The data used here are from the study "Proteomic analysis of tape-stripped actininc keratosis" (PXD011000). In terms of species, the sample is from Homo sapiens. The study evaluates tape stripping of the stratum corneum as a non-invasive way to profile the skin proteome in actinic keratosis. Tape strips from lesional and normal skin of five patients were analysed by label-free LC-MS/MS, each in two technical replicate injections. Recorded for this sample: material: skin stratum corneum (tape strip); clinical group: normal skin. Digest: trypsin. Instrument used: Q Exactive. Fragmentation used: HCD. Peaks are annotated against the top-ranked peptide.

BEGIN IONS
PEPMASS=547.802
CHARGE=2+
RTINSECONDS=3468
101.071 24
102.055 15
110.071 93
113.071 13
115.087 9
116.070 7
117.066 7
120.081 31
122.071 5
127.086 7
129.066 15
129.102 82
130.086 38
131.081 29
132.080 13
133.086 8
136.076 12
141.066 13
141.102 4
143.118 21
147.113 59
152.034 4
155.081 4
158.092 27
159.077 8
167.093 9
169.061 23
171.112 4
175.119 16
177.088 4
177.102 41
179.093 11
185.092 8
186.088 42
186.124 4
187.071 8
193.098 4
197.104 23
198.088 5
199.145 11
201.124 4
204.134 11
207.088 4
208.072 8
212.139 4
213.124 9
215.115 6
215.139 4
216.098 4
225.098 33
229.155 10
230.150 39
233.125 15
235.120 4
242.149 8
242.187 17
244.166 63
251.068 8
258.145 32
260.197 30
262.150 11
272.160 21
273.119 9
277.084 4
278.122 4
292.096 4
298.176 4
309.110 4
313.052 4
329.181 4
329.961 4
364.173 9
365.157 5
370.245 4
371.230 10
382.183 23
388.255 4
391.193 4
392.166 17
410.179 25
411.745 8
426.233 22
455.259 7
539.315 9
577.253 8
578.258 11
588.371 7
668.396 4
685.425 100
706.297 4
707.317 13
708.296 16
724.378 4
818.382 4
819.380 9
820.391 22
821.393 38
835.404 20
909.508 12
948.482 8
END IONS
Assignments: 101.071 = imm. Q, 110.071 = imm. H, 129.102 = y1-H2O, 130.086 = y1-NH3, 147.113 = y1, 158.092 = a2, 169.061 = b2-NH3, 186.088 = b2, 242.187 = y2-H2O, 260.197 = y2, 273.119 = b3, 298.176 = int(PSL), 329.181 = int(SLQ), 370.245 = y3-H2O, 371.230 = y3-NH3, 382.183 = a4, 388.255 = y3, 392.166 = b4-H2O, 410.179 = b4, 411.745 = y7²⁺, 426.233 = int(PSLQ), 455.259 = y8²⁺, 539.315 = int(PSLQL), 588.371 = y5, 668.396 = y6-NH3, 685.425 = y6, 818.382 = b8-NH3, 835.404 = b8, 909.508 = y8, 948.482 = b9
Match: GQSHPSLQLK (0.99)
Calculated monoisotopic mass: 1093.5880 Da; Backbone bonds with an ion: 7 of 9; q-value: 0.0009; Protein match: Interleukin-37 (IL37, Q9NZH6); Observed mass: 1093.589 Da; Order not fixed by the main ion series: G1-Q2, S6-L7